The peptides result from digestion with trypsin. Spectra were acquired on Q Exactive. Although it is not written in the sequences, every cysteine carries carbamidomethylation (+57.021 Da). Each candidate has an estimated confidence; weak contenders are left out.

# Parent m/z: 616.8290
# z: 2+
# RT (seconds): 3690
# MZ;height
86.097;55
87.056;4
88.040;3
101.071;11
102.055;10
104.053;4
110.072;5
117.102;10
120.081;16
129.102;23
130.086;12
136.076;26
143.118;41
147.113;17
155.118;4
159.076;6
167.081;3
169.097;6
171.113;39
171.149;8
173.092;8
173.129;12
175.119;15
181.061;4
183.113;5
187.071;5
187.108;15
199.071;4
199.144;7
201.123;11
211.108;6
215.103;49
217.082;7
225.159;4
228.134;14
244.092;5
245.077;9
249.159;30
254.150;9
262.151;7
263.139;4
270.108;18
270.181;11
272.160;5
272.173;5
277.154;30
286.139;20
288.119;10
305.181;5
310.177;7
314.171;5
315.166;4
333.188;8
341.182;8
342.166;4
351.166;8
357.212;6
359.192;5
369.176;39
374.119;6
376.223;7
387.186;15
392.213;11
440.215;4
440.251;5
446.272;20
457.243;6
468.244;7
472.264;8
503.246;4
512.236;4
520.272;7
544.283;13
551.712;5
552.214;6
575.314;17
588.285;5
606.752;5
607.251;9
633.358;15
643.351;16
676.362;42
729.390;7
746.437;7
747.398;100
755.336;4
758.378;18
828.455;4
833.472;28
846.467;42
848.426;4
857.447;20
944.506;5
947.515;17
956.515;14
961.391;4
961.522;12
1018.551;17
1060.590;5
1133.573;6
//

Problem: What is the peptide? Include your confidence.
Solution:
- VDATVATELASR (99%)

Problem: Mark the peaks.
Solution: 175.12 = y1; 262.15 = y2; 333.19 = y3; 446.27 = y4; 575.31 = y5; 676.36 = y6; 747.40 = y7; 846.47 = y8; 947.52 = y9; 1018.55 = y10; 1133.57 = y11; 215.10 = b2; 286.14 = b3; 387.19 = b4; 729.39 = y7-18; 828.46 = y8-18; 369.18 = b4-18; 468.24 = b5-18; 187.11 = a2; 359.19 = a4; 254.15 = int ATV-18; 270.11 = int DAT-18; 272.16 = int ATV; 288.12 = int DAT; 314.17 = int ELA; 86.10 = immonium L/I; 88.04 = immonium D; 102.06 = immonium E
Another precursor seems to contribute: AVVQSLLQSSAK (2+, m/z 615.86): 147.11 = y1; 171.11 = b2; 270.18 = b3; 305.18 = y3; 392.21 = y4; 520.27 = y5; 633.36 = y6; 746.44 = y7; 833.47 = y8